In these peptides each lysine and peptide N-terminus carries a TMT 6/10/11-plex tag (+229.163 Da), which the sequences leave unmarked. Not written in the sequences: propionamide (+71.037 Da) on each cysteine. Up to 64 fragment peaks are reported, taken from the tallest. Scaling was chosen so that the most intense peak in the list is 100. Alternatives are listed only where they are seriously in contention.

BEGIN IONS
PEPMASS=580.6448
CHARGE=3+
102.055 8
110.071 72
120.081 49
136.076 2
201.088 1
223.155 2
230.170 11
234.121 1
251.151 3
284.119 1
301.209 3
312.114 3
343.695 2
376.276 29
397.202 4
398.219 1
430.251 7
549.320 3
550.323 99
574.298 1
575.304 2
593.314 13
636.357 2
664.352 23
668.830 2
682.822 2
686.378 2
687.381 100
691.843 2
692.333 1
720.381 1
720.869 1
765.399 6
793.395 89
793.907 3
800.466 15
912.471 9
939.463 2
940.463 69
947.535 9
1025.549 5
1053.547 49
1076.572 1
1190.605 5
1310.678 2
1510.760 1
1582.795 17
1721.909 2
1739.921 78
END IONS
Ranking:
#1 AEYAEFLHCK | very strong, 99%
PTMs: only the fixed ones | Molecular formula: C74[13C]8H124N16[15N]2O21S | Theoretical neutral mass: 1738.9118 Da | Intensity explained: 94% | Bonds covered: 9 of 9 | Protein match: Dynamin-3 (Dnm3, Q8BZ98) | Location: 78-87 | Observed mass: 1738.913 Da | Stretches of unproven order: none
Ion assignments:
102.055 → immonium E
110.071 → immonium H
120.081 → immonium F
136.076 → immonium Y
201.088 → int. AE
223.155 → int. LH-CO
230.170 → cleaved tag
251.151 → int. LH
284.119 → int. HC-CO
301.209 → b1
312.114 → int. HC
376.276 → y1
398.219 → int. FLH
430.251 → b2
550.323 → y2
575.304 → b3-H2O
593.314 → b3
636.357 → a4
664.352 → b4
687.381 → y3
765.399 → a5
793.395 → b5
800.466 → y4
912.471 → a6
940.463 → b6
947.535 → y5
1025.549 → a7
1053.547 → b7
1076.572 → y6
1190.605 → b8
1310.678 → y8
1739.921 → prec

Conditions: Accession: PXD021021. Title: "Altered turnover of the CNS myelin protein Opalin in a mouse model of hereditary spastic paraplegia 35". Organism of origin: Mus musculus. Recorded for this sample: material: brain myelin; mixed conditions: wild type and FA2H knockout at 6, 13 and 17 months. The protease used was trypsin. The mass spectrometer used for acquisition was LTQ Orbitrap Velos. Multiply charged fragments may be listed at their singly charged m/z, since the data were charge-deconvoluted.